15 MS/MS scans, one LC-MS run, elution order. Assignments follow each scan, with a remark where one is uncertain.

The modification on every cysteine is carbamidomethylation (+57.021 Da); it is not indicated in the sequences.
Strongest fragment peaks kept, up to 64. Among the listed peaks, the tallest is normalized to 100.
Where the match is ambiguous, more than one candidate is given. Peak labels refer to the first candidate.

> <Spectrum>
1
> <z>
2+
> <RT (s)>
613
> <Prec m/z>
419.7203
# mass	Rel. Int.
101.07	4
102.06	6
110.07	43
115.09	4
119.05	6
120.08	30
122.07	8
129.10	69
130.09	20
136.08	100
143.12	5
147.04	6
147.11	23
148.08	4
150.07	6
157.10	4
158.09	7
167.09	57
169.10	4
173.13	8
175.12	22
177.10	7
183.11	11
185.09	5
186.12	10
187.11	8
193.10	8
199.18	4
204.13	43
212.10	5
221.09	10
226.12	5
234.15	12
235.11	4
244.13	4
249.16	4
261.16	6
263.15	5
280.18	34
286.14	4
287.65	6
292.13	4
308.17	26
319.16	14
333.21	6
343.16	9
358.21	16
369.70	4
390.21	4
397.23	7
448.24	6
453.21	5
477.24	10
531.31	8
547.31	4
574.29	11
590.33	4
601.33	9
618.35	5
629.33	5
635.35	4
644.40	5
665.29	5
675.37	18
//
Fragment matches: 129.10 y1-H2O+ | 130.09 y1-NH3+ | 136.08 imm. Y | 147.11 y1+ | 193.10 a2+ | 221.09 b2+ | 234.15 y2+ | 286.14 int(AVD) | 292.13 b3+ | 333.21 y3+ | 343.16 int(GAVD) | 448.24 y4+ | 547.31 y5+ | 618.35 y6+ | 675.37 y7+
Likeliest peptide: YGAVDVSK (99%)
Modifications: none | Precursor error: +3.4 ppm | Intensity explained: 36% | Peptide ends: one end was not made by the enzyme

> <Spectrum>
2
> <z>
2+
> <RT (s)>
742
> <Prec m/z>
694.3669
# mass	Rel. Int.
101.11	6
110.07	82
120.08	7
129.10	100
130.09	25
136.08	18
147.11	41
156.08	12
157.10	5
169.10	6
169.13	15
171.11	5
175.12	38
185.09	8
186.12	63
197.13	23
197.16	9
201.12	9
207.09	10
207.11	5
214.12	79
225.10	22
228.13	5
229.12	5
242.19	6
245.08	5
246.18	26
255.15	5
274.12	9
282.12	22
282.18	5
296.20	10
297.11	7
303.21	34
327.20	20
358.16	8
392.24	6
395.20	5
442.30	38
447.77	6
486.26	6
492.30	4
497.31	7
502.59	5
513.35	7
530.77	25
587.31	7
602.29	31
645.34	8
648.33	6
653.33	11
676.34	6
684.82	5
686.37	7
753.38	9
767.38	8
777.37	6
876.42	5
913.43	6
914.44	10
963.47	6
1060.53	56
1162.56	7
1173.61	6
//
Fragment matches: 101.11 imm. K | 175.12 y1+ | 186.12 a2+ | 214.12 b2+ | 303.21 y2+ | 327.20 b3+ | 530.77 y9++ | 587.31 y10++ | 648.33 y5+ | 777.37 y6+ | 963.47 y8+ | 1060.53 y9+ | 1173.61 y10+
Likeliest peptide: NVLPSVETEDKR picked at isotope +1 (99%)
Modifications: none | Intensity explained: 33%

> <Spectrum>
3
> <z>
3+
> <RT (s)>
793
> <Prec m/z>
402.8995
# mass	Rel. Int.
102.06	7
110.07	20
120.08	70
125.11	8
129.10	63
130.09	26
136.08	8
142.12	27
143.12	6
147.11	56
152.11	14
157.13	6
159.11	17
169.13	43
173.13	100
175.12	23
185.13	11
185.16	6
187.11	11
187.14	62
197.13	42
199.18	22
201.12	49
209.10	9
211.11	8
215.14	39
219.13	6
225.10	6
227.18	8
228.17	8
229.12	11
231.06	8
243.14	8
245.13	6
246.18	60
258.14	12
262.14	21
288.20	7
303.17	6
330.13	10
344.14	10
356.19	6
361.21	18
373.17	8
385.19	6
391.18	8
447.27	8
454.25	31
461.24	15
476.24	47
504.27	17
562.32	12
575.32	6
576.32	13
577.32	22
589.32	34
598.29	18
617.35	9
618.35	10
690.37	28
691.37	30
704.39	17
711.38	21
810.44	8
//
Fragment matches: 102.06 imm. E | 110.07 imm. H | 129.10 y1-H2O+ | 130.09 y1-NH3+ | 147.11 y1+ | 173.13 a2+ | 201.12 b2+ | 258.14 y2-NH3+ | 303.17 y8+++ | 356.19 y6++ | 447.27 int(PVIH) | 454.25 y8++ | 461.24 y4+ | 598.29 y5+ | 711.38 y6+ | 810.44 y7+
Likeliest peptide: SLVPVIHGEQK (99%)
Modifications: none | Precursor error: -0.1 ppm | Intensity explained: 33% | Peptide ends: one end was not made by the enzyme

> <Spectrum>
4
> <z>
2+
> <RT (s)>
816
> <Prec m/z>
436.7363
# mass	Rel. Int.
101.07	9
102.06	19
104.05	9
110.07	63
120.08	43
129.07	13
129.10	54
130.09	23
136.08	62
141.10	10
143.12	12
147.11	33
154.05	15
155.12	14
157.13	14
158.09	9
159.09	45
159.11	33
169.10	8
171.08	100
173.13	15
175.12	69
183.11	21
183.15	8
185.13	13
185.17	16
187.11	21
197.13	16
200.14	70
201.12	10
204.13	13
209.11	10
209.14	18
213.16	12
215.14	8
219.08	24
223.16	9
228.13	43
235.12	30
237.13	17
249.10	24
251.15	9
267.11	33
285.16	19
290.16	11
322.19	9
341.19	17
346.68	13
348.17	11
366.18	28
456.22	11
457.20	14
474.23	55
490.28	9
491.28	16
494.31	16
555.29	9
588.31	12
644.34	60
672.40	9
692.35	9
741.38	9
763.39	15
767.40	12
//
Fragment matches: 158.09 y1-NH3+ | 175.12 y1+ | 200.14 a2+ | 228.13 b2+ | 285.16 b3+ | 456.22 y4-H2O+ | 457.20 y4-NH3+ | 474.23 y4+ | 644.34 y6+
Likeliest peptide: NLGLPSDR picked at isotope +1 (95%)
Modifications: none | Intensity explained: 24%

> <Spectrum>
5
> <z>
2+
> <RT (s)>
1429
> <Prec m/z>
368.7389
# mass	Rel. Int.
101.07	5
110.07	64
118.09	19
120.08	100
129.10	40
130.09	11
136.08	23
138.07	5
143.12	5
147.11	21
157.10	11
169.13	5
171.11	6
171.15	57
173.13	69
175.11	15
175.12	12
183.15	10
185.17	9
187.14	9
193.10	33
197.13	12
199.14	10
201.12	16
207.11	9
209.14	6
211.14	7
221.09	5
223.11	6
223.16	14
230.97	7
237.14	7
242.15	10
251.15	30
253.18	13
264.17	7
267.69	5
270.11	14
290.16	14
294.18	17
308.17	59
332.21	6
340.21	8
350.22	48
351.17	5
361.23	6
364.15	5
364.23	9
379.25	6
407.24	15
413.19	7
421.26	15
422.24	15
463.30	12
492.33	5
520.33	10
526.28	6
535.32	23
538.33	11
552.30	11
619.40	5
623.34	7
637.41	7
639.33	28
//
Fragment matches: 110.07 imm. H | 118.09 y1+ | 157.10 y2-H2O+ | 175.11 y2+ | 185.17 a2+ | 332.21 b3-H2O+ | 350.22 b3+ | 463.30 b4+ | 619.40 b6+ | 637.41 y6+
Likeliest peptide: VLHIVGV (75%); else something else (25%)

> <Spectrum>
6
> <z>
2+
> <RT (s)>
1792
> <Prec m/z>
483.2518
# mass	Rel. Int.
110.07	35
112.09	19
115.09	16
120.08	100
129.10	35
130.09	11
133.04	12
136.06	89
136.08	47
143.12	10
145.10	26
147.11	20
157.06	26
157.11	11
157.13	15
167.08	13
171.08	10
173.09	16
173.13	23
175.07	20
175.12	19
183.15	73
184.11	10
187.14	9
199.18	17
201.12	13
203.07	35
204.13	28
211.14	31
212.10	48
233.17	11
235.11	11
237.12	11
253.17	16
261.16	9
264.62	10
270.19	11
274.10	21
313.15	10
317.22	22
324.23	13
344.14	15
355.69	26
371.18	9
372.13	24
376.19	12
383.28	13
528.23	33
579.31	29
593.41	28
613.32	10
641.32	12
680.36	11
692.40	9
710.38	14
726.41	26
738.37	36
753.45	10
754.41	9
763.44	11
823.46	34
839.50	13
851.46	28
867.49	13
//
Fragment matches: 120.08 imm. F | 129.10 y1-H2O+ | 130.09 y1-NH3+ | 147.11 y1+ | 175.07 a2+ | 203.07 b2+ | 204.13 y2+ | 274.10 b3+ | 317.22 y3+ | 376.19 int(IFD) | 579.31 y5+ | 692.40 y6+ | 763.44 y7+
Likeliest peptide: SDAIFDLGK (99%)
Modifications: none | Precursor error: +2.6 ppm | Intensity explained: 25% | Peptide ends: one end was not made by the enzyme

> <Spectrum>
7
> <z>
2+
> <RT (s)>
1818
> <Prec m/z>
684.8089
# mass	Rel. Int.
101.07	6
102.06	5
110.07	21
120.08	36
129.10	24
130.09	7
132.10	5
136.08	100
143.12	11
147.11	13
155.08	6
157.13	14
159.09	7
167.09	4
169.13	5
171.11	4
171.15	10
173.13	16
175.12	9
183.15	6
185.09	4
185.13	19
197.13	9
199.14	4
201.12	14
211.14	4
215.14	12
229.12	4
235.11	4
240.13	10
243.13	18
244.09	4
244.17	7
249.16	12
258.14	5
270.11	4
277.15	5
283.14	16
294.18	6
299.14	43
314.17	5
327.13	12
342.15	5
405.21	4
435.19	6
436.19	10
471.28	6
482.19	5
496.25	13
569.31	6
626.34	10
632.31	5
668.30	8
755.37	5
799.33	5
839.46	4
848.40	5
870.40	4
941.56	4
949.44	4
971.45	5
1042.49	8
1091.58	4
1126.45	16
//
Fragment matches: 101.07 imm. Q | 120.08 imm. F | 129.10 y1-H2O+ | 130.09 y1-NH3+ | 136.08 imm. Y | 147.11 y1+ | 277.15 y2-NH3+ | 294.18 y2+ | 299.14 a2+ | 327.13 b2+ | 405.21 y3-NH3+ | 569.31 y4+ | 755.37 y6+ | 870.40 y7+ | 971.45 y8+ | 1042.49 y9+
Likeliest peptide: YYATDADFQFK (98%)
Modifications: none | Precursor error: -0.1 ppm | Intensity explained: 43% | Peptide ends: one end was not made by the enzyme

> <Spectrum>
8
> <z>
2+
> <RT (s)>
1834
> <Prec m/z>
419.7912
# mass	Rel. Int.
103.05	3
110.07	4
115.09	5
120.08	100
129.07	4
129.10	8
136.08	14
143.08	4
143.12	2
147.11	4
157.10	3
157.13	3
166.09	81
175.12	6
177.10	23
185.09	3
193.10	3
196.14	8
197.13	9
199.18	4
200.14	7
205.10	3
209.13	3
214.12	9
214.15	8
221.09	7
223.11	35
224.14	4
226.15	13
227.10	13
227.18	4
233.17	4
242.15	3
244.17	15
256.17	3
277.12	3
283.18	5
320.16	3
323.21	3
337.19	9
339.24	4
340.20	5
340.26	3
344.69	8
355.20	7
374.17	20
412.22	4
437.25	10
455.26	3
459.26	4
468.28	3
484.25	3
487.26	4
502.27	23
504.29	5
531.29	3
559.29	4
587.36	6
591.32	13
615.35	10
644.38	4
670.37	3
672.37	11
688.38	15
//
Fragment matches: 115.09 a2+ | 129.10 y1-H2O+ | 143.08 b2+ | 147.11 y1+ | 226.15 y2-H2O+ | 244.17 y2+ | 256.17 b3+ | 339.24 y3-H2O+
Likeliest peptide: AALLIIPK (25%); else something else (75%)

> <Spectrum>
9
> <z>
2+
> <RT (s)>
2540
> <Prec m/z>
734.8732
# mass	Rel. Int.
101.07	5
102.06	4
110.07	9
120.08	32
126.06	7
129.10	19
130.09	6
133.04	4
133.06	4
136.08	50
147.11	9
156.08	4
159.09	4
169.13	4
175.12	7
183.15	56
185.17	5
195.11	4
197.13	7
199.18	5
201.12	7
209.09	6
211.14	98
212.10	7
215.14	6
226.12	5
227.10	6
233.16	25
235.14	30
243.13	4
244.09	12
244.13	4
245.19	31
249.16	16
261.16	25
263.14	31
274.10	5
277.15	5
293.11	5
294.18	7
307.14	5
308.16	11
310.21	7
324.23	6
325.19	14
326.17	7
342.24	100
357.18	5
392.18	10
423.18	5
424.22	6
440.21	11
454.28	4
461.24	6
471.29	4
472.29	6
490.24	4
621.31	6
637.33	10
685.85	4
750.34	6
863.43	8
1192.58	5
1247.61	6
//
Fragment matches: 102.06 imm. E | 129.10 y1-H2O+ | 130.09 y1-NH3+ | 133.04 imm. C(cam) | 136.08 imm. Y | 147.11 y1+ | 249.16 a2+ | 277.15 b2+ | 307.14 y2+ | 392.18 b3+ | 621.31 y5+ | 750.34 y6+ | 863.43 y7+ | 1192.58 y10+
Likeliest peptide: LYDTLLESNLCK (90%)
Modifications: only the fixed ones | Precursor error: +2.7 ppm | Intensity explained: 18% | Peptide ends: one end was not made by the enzyme

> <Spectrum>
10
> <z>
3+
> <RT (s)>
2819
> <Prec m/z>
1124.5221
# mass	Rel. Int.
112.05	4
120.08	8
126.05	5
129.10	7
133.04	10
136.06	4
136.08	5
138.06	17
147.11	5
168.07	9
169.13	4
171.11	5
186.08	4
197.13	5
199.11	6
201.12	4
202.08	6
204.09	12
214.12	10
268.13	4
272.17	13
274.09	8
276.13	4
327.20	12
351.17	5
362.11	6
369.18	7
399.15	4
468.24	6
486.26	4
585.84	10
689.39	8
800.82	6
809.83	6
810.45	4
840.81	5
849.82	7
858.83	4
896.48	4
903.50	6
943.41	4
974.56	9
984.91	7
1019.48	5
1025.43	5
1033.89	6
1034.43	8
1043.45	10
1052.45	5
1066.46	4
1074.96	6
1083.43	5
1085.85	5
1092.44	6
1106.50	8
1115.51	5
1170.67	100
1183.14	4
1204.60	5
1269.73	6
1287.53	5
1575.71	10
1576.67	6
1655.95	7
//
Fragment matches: 129.10 b2++ | 147.11 y1+ | 486.26 int(PTSTV) | 585.84 y11++ | 689.39 y6+ | 809.83 b15-H3PO4++ | 849.82 b15-H2O++ | 858.83 b15++ | 903.50 y8+ | 974.56 y9+ | 1052.45 b20-H3PO4++ | 1092.44 b20-H2O++ | 1170.67 y11+ | 1269.73 y12+ | 1287.53 b12-H3PO4+ | 1655.95 y16+
Likeliest peptide: KKGS(ph)GEDDEEETETTPTSTVPVATIAQETLK (45%); else KKGSGEDDEEETETT(ph)PTSTVPVATIAQETLK (25%); else KKGSGEDDEEET(ph)ETTPTSTVPVATIAQETLK (10%); else something else (20%)
Localization is not certain.

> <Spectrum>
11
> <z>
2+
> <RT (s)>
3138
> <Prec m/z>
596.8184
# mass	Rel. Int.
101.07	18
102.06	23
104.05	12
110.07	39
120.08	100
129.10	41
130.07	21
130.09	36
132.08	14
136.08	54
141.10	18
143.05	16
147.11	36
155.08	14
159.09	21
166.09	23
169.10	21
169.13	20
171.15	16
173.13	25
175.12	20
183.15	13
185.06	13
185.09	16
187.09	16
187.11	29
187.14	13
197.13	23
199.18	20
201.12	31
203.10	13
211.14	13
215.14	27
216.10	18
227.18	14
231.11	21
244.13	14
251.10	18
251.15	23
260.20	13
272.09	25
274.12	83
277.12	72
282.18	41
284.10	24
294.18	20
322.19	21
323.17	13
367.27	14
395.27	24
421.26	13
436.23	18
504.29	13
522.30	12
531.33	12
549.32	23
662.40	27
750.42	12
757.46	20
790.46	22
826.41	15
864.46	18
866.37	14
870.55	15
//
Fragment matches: 101.07 imm. Q | 120.08 imm. F | 175.12 y1+ | 185.06 b2-H2O+ | 272.09 b3-H2O+ | 436.23 y3+ | 549.32 y4+ | 662.40 y5+ | 790.46 y6+
Likeliest peptide: DSSLQILFNR (80%); else something else (20%)

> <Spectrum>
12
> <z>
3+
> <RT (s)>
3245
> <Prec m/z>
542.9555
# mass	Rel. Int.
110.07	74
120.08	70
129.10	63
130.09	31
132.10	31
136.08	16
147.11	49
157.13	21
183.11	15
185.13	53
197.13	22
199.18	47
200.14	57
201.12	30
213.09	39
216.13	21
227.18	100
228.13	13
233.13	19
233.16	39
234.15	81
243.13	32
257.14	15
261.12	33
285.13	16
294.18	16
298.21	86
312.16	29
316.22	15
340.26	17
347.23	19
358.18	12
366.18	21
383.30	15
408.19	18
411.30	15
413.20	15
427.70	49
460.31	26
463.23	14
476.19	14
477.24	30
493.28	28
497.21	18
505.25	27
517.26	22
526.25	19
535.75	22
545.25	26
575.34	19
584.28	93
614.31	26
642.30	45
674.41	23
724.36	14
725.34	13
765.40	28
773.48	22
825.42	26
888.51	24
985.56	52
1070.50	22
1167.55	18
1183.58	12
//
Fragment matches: 110.07 imm. H | 120.08 imm. F | 129.10 y1-H2O+ | 130.09 y1-NH3+ | 136.08 imm. Y | 147.11 y1+ | 183.11 int(LS-H2O) | 199.18 int(LL-CO) | 201.12 int(LS) | 213.09 int(PD) | 216.13 y2-H2O+ | 227.18 int(LL) | 233.13 int(PY-CO) | 234.15 y2+ | 257.14 int(FH-CO) | 261.12 int(PY) | 285.13 int(FH) | 312.16 int(PDV) | 347.23 y3+ | 358.18 b3+ | 408.19 int(PYF) | 427.70 b7++ | 460.31 y4+ | 493.28 y9++ | 497.21 int(FHPD) | 505.25 b4+ | 526.25 int(PDVVD) | 545.25 int(PYFH) | 575.34 y5+ | 584.28 b10++ | 614.31 a5+ | 642.30 b5+ | 674.41 y6+ | 765.40 y13++ | 773.48 y7+ | 888.51 y8+ | 985.56 y9+ | 1167.55 b10+
Likeliest peptide: PPYFHPDVVDLLSK (99%)
Modifications: none | Precursor error: -0.4 ppm | Intensity explained: 67% | Peptide ends: one end was not made by the enzyme

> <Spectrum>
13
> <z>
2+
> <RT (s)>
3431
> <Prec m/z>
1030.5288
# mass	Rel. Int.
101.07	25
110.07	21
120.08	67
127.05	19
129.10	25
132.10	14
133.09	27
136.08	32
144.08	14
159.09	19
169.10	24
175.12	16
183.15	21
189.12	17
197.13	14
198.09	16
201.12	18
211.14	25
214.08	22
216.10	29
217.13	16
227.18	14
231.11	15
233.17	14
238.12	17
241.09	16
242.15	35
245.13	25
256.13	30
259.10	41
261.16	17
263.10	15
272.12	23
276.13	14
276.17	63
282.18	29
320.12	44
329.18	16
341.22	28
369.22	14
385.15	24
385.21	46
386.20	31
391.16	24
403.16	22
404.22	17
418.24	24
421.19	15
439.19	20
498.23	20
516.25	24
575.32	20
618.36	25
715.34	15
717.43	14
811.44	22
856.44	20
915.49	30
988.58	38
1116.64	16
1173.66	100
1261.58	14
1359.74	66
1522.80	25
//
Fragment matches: 110.07 imm. H | 120.08 imm. F | 175.12 y1+ | 233.17 a2+ | 261.16 b2+ | 276.17 y2+ | 575.32 y5+ | 811.44 y7+ | 856.44 y15++
Likeliest peptide: LFSPFGELEEVHVALDTR picked at isotope +1 (65%); else something else (35%)

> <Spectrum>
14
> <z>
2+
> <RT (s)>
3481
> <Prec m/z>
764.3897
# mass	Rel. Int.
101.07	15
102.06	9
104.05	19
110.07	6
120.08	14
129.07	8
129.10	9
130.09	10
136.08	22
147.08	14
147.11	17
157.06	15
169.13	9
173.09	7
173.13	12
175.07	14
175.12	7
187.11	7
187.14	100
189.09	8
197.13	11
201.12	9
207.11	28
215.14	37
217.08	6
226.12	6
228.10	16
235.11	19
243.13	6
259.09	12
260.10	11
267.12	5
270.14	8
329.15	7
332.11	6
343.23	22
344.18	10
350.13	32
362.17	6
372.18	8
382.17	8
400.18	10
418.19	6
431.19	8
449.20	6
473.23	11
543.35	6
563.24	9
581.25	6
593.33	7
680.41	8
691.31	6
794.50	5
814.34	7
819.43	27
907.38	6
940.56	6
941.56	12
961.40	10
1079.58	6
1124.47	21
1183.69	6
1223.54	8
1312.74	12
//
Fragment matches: 102.06 imm. E | 120.08 imm. F | 129.10 y1-H2O+ | 130.09 y1-NH3+ | 147.11 y1+ | 207.11 a2+ | 235.11 b2+ | 350.13 b3+ | 362.17 int(FDV) | 431.19 b4-H2O+ | 449.20 b4+ | 593.33 y5+ | 819.43 y7+ | 1079.58 y9+
Likeliest peptide: SFDVFIPEFGIEK (99%)
Modifications: none | Precursor error: -0.6 ppm | Intensity explained: 25% | Peptide ends: one end was not made by the enzyme

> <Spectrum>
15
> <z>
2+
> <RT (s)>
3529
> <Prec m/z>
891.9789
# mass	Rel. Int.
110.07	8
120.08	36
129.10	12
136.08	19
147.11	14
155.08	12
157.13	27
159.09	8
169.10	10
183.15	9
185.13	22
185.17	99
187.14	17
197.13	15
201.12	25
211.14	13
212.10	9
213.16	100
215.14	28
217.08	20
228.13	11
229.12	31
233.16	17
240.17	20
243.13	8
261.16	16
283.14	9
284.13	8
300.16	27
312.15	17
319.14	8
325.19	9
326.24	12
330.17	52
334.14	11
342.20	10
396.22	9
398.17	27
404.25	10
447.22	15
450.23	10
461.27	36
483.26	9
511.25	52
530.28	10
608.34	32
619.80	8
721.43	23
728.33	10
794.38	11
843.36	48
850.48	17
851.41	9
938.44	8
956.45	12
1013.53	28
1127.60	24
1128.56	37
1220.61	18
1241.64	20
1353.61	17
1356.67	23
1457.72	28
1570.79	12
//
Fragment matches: 120.08 imm. F | 129.10 y1-H2O+ | 136.08 imm. Y | 147.11 y1+ | 185.17 a2+ | 187.14 int(IT-CO) | 197.13 int(IT-H2O) | 201.12 int(SI) | 213.16 b2+ | 215.14 int(IT) | 217.08 int(TD) | 229.12 int(DL) | 233.16 int(LF-CO) | 243.13 int(EL) | 261.16 int(LF) | 312.15 int(ITD-H2O) | 326.24 b3+ | 330.17 int(ITD) | 404.25 y4+ | 447.22 int(ELFG) | 461.27 y5+ | 608.34 y6+ | 721.43 y7+ | 1013.53 y9+ | 1128.56 y10+ | 1241.64 y11+ | 1356.67 y12+ | 1457.72 y13+ | 1570.79 y14+
Likeliest peptide: LVITDLDYELFGGSIK (99%)
Modifications: none | Precursor error: -1.0 ppm | Intensity explained: 60% | Peptide ends: one end was not made by the enzyme

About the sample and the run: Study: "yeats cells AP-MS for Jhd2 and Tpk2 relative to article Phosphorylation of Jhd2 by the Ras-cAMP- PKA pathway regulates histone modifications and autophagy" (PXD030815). Biological source: Saccharomyces cerevisiae. Experimental condition: material: affinity-purified protein complexes from cell lysate; medium: YPD rich medium; time: grown to OD600 1.0; extract: anti-FLAG or IgG bead affinity purification, on-bead trypsin digest. enzyme=trypsin. Fragmentation was carried out by HCD, with Q Exactive HF as the instrument.